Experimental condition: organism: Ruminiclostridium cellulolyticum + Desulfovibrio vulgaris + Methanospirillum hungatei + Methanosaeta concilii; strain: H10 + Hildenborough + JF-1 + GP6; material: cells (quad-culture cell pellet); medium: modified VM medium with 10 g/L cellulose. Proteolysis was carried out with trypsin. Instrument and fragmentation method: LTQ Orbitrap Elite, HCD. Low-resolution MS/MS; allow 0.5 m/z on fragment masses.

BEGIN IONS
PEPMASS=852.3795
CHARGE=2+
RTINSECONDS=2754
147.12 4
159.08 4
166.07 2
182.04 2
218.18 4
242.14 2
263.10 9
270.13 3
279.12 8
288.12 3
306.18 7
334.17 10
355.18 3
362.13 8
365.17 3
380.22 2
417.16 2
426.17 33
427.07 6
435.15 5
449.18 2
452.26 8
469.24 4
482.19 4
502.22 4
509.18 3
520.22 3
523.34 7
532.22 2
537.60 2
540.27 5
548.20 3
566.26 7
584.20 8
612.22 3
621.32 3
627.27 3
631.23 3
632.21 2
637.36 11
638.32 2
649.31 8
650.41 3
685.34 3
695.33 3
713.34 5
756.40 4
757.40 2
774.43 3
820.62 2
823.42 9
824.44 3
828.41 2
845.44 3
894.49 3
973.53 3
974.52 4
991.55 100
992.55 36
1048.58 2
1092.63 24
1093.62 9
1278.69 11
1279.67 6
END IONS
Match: YDM(ox)WTPAWNASFAK
Est. probability: 99%
Competing matches: none
Mods: oxidation on M3; Formula: C80H106N18O22S; Calculated mass: 1702.7450 Da; Matched intensity: 70%; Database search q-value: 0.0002; Protein match: Extracellular solute-binding protein family 1 (Ccel_2112, B8I424); Position in protein: 271-284; Taxon: Ruminiclostridium cellulolyticum; Order taken from the database: Y1-D2
Matched peaks:
y1	147.12
imm(W)	159.08
y2	218.18
b2	279.12
y3	365.17
b3	426.17
b3 isotope	427.07
y4	452.26
y5	523.34
a4	584.20
b4	612.22
y6	637.36
y6 isotope	638.32
a5	685.34
b5-H2O	695.33
b5	713.34
y7	823.42
y7 isotope	824.44
y8	894.49
y9-H2O	973.53
y9-NH3	974.52
y9	991.55
y9 isotope	992.55
y10	1092.63
y10 isotope	1093.62
y11	1278.69
y11 isotope	1279.67